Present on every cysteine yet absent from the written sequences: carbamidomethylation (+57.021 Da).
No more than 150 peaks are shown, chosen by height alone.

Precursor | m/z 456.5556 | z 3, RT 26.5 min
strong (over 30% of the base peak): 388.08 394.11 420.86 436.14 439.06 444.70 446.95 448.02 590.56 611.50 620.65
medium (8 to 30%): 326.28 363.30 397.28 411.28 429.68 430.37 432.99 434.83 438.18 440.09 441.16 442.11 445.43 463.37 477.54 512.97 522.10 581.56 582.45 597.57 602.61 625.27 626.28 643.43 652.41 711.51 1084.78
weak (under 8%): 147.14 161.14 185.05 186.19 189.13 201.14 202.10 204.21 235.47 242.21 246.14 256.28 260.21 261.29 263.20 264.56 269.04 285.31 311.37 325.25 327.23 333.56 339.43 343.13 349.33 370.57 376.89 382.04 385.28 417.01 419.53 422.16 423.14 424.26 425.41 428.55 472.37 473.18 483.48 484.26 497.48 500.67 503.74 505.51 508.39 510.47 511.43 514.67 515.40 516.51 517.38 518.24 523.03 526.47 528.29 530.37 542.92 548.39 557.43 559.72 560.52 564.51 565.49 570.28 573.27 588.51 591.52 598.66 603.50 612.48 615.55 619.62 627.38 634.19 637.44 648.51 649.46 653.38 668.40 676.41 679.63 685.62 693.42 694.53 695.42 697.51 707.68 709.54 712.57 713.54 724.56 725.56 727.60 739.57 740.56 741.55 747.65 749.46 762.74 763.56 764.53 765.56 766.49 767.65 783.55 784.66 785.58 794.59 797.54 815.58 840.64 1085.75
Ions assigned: y(4) = 528.29, y(5) = 643.43, y(8)++ = 522.10, y(9)++ = 590.56, y(9)+++ = 394.11, b(2) = 189.13, b(3) = 326.28, b(6)++ = 363.30, b(7)++ = 420.86, b(8)++ = 477.54, b(10)++ = 611.50, y(7)-H2O++ = 463.37, y(8)-H2O++ = 512.97, y(3)-H2O or a(4) = 397.28
Ranking:
1. TSHVYHDIMHK (confidence 0.99)
Modifications: none; Monoisotopic mass: 1366.6452 Da; Error: -0.2 ppm; Explained intensity: 22%; Backbone bonds with an ion: 6 of 10; Protein match: Dihydrolipoyl dehydrogenase (lpdA, A0AAE2EIN0); Residues: 181-191; Residues the ladder does not order: T1-S2, V4-H6, M9-H10

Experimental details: The study's record names Mycoplasmoides genitalium G37 and Mycoplasma mycoides subsp. capri str. GM12. Experimental condition: strain: JCVI-Syn3A; material: membrane-enriched cell fraction; genotype: synthetic minimal genome; medium: SP4 medium with 3 mg/mL maltose; time: stationary phase; extract: trypsin/Lys-C digest, C18 cleanup. Proteolysis was carried out with trypsin. Mass spectrometer used: LTQ Orbitrap Velos Pro. MS2 resolution: low (0.5 m/z tolerance).